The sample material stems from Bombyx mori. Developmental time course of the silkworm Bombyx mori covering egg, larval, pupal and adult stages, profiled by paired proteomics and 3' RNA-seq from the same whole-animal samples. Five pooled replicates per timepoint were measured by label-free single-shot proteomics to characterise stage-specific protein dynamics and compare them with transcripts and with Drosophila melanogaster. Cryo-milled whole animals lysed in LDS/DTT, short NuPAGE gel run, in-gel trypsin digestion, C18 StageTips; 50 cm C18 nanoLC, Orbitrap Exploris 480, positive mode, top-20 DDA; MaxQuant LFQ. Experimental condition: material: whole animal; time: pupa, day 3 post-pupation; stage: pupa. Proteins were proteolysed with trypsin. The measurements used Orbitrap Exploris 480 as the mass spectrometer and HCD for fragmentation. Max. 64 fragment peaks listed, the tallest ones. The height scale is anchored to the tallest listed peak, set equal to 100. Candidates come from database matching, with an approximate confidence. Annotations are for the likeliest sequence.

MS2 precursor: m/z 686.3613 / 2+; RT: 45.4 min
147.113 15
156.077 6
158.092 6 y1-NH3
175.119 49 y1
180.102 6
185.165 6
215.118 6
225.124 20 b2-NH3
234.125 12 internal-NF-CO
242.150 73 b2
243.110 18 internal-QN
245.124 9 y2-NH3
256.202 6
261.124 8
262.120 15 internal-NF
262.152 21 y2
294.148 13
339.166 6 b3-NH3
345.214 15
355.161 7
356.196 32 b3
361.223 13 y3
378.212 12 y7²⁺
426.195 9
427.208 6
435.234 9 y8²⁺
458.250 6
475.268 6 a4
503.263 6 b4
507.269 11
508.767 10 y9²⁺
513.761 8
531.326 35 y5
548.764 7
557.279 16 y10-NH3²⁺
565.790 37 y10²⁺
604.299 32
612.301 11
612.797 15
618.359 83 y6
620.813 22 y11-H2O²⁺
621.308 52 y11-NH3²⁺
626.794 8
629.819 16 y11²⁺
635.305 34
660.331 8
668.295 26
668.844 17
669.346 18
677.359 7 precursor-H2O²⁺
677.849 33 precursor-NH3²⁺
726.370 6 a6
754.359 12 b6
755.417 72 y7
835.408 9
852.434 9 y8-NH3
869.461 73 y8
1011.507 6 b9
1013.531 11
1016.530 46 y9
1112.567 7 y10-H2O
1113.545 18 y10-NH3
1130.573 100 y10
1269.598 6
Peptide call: LQNFNHSGLVSR [confident]
PTMs: none
Formula: C59H94N20O18
Precursor error: +1.9 ppm
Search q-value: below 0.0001